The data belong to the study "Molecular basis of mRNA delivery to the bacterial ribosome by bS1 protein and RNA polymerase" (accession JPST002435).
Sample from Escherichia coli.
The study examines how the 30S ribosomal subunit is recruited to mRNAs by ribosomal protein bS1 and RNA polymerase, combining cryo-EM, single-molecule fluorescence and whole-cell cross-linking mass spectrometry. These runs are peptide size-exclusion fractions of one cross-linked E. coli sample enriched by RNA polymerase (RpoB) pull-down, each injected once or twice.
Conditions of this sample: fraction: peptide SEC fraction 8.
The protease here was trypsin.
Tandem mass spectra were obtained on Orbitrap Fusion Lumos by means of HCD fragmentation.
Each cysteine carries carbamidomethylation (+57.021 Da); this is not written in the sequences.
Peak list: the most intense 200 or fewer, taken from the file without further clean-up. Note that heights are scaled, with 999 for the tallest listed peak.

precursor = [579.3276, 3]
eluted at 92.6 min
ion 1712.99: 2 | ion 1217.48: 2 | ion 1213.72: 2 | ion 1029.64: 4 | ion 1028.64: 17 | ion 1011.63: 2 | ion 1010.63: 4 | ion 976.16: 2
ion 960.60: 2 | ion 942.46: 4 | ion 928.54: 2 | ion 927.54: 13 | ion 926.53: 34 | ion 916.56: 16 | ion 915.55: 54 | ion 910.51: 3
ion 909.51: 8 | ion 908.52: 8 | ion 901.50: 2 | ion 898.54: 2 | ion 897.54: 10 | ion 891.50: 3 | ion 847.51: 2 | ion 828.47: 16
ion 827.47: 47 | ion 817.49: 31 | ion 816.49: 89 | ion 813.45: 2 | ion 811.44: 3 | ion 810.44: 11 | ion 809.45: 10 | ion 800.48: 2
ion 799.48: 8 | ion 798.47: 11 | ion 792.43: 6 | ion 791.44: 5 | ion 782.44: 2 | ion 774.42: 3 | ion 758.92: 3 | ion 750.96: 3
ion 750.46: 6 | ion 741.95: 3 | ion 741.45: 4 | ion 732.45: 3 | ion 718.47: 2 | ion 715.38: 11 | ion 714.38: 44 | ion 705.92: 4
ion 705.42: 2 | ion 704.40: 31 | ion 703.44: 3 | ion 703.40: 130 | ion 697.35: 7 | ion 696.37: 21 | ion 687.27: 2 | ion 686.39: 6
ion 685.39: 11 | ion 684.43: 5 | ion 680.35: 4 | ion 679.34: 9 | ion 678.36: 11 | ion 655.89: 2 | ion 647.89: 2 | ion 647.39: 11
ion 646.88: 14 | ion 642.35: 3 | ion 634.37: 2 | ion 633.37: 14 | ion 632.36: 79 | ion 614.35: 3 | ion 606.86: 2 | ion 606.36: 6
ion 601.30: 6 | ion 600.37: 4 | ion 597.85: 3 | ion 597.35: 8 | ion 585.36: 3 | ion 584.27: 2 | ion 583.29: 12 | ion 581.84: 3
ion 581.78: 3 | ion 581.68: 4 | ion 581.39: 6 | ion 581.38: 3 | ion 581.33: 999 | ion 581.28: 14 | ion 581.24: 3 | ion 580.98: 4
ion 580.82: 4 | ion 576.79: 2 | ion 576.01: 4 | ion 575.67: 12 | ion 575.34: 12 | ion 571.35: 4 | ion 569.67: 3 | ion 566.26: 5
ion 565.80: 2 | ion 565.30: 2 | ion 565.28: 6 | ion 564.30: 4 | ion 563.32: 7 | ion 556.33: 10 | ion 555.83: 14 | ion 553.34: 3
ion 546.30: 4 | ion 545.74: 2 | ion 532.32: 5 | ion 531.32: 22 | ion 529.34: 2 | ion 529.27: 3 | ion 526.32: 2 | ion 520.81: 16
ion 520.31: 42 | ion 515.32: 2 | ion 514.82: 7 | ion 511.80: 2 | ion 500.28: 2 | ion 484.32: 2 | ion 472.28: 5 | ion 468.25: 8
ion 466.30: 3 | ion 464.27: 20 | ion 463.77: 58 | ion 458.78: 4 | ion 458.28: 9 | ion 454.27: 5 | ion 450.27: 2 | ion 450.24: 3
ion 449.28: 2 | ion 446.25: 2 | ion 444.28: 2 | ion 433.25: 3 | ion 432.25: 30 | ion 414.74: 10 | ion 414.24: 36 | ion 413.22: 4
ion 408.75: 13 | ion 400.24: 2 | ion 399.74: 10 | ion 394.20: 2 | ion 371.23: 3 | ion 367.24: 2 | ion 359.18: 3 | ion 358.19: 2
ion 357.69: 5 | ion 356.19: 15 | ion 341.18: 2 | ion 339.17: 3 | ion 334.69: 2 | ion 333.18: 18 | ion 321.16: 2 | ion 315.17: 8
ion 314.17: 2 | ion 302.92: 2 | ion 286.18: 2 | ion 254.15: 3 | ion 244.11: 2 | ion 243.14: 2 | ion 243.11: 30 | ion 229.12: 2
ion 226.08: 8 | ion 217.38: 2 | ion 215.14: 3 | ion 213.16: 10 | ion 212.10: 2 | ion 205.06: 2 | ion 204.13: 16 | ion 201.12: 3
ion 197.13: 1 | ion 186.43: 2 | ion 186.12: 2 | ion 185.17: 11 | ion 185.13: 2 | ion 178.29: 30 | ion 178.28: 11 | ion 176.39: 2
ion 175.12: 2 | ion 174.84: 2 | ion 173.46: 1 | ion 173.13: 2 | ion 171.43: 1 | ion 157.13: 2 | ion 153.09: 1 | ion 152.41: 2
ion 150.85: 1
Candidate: NQLGSTIIVLATVAEGK plus a sodium ion in place of a proton (+21.982 Da), site not determined
Confidence: 40%
Other candidates: none
Neutral mass: 1734.961 Da
Peaks accounted for: y2 = 204.13, y7 = 697.35, y8 = 810.44, y9 = 909.51, y10(2+) = 511.80, b2 = 243.11, b3 = 356.19, b4 = 413.22, b6 = 601.30, b7 = 714.38, b8 = 827.47, b9 = 926.53, y2-H2O = 186.12, y7-H2O = 679.34, y8-H2O = 792.43, y9-H2O = 891.50, y9-H2O(2+) = 446.25, b2-NH3 = 226.08, b3-NH3 = 339.17, b6-H2O = 583.29, b6-NH3 = 584.27, b7-H2O = 696.37, b8-H2O = 809.45, b9-H2O = 908.52, a7 = 686.39, a9 = 898.54, b2+i = 244.11, y7-H2O+i = 680.35, b7+i = 715.38, y8+i = 811.44, b8+i = 828.47, y9+i = 910.51, b9+i = 927.54, b9+2i = 928.54